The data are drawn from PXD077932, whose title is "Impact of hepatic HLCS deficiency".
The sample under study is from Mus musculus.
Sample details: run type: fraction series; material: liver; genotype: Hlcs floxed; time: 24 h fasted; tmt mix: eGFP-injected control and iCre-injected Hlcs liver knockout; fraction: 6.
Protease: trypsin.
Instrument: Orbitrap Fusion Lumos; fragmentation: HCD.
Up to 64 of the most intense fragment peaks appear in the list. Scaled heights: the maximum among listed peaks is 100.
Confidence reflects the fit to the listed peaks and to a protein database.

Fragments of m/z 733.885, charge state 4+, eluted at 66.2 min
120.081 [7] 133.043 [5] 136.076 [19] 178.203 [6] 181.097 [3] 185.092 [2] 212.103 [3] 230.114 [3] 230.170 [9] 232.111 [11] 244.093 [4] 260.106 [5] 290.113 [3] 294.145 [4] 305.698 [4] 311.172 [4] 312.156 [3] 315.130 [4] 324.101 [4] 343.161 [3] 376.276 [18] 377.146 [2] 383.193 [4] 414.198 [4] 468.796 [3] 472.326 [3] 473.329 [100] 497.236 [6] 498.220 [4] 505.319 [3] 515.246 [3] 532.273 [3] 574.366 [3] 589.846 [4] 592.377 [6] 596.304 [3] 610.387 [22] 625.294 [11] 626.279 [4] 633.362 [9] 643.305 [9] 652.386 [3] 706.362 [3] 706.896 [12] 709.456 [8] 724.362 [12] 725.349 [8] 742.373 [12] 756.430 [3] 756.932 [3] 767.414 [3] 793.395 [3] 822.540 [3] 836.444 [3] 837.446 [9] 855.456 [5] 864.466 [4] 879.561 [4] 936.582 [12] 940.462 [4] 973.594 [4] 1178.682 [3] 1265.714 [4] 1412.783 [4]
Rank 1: QTVADQVLVGSYC(+57.02)VFSNQGGLVHPK(+229.16)
Certainty: 99%
Modified residues: carbamidomethylation on C13 and a TMT 6/10/11-plex tag on K25; Molecular formula: C127[13C]4H207N34[15N]O39S; Share of listed intensity explained: 87%; Cleavages seen: 17 of 24; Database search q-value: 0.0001; Protein match: Eukaryotic translation initiation factor 6 (Eif6, O55135); Position in protein: 140-164; Protein's organism: Mus musculus; Order not shown by the fragments: Q1-T2, V3-D5, V9-Y12, N17-Q18
Identified fragments: 120.081 = imm(F), 133.043 = imm(C(cam)), 136.076 = imm(Y), 212.103 = b2-H2O, 230.114 = b2, 230.170 = tag ion, 232.111 = int. C(+57.02)V-CO, 244.093 = int. DQ, 260.106 = int. C(+57.02)V, 305.698 = y3²⁺, 311.172 = b3-H2O, 312.156 = b3-NH3, 315.130 = int. ADQ, 324.101 = int. YC(+57.02), 343.161 = int. DQV, 376.276 = y1, 383.193 = b4-NH3, 414.198 = int. VADQ, 468.796 = y7²⁺, 473.329 = y2, 497.236 = b5-H2O, 498.220 = b5-NH3, 515.246 = b5, 589.846 = y9²⁺, 592.377 = y3-H2O, 610.387 = y3, 625.294 = b6-H2O, 626.279 = b6-NH3, 633.362 = y10²⁺, 643.305 = b6, 706.896 = y11²⁺, 709.456 = y4, 724.362 = b7-H2O, 725.349 = b7-NH3, 742.373 = b7, 756.430 = y12²⁺, 756.932 = y12²⁺ iso1, 822.540 = y5, 836.444 = y13²⁺, 837.446 = b8-H2O, 855.456 = b8, 879.561 = y6, 936.582 = y7, 1178.682 = y9, 1265.714 = y10, 1412.783 = y11